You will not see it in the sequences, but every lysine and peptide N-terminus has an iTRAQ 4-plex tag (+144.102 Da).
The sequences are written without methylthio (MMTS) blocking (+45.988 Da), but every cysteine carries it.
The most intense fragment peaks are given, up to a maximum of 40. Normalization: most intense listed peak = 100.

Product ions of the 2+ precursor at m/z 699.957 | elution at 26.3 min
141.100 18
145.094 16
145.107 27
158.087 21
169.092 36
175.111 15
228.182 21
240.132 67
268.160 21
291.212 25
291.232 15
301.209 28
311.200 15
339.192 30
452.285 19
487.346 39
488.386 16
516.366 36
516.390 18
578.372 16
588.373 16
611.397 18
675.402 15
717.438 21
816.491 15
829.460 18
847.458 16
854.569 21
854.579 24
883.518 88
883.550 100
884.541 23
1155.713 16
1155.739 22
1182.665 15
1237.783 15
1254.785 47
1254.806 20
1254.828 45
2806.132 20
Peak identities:
| m/z | ion |
|---|---|
| 883.550 | y9 |
| 1155.739 | y10 +K |
| 578.372 | y10(2+) |
| 516.366 | b2 +VK |
| 854.569 | b6 |
| 488.386 | a2 |
Match: VKPAAVIVGTR
Conf.: 0.90
PTMs: only the fixed ones
Measured neutral mass: 1397.899 Da
Residues the ladder does not order: P3-V6, I7-R11

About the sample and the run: The specimen is from Arabidopsis thaliana. The study searched for proteins downstream of the ubiquitin-conjugating enzyme PHO2 in Arabidopsis roots. It used iTRAQ-labelled quantitative membrane proteomics, comparing wild type and the pho2 mutant under two phosphate growth conditions, with SCX-fractionated replicate sets. Experimental condition: material: root; fraction: SCX fraction 48. enzyme=trypsin. Measured on TripleTOF 5600.